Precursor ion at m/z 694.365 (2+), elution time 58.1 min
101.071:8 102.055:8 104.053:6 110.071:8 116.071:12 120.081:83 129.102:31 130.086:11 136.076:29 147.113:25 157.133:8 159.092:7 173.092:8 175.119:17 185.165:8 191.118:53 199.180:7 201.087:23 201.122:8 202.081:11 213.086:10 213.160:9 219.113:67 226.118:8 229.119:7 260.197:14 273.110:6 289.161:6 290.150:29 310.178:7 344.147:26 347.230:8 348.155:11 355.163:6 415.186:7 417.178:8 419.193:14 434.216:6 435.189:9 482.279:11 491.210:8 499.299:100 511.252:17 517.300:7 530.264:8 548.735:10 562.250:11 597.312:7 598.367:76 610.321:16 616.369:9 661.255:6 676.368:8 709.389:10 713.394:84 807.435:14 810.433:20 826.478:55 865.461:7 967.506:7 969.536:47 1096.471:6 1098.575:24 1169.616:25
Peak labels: y1 = 175.12, y2 = 289.16, y4 = 499.30, y5 = 598.37, y6 = 713.39, y7 = 826.48, y8 = 969.54, y9 = 1098.58, y10 = 1169.62, b2 = 219.11, b3 = 290.15, b4 = 419.19, b5 = 562.25, a2 = 191.12, AE-CO internal = 173.09, AE internal = 201.09, ID-CO internal = 201.12, ID internal = 229.12, EE(me) internal = 273.11, AEE(me) internal = 344.15, FAE internal = 348.16, FAEE(me) internal = 491.21, imm. E = 102.06, imm. F = 120.08
Rank 1: AFAEE(me)IDVPLNR
Confidence: fairly confident, 90%
Other candidates: none close
Modified residues: methylation on E5
Elemental formula: C62H98N16O20
Measured neutral mass: 1386.715 Da
Residues the ladder does not order: A1-F2, P9-L10

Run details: Derived from Maribacter sp. MAR_2009_72. Sample conditions: strain: MAR_2009_72 (DSM 29384); material: cells; medium: HaHa_100V with 0.3 g/L casamino acids; treatment: galactose; dose: 2 g/L; time: harvest at OD600 0.25. Enzyme used for proteolysis: trypsin. Setup: Q Exactive HF, HCD.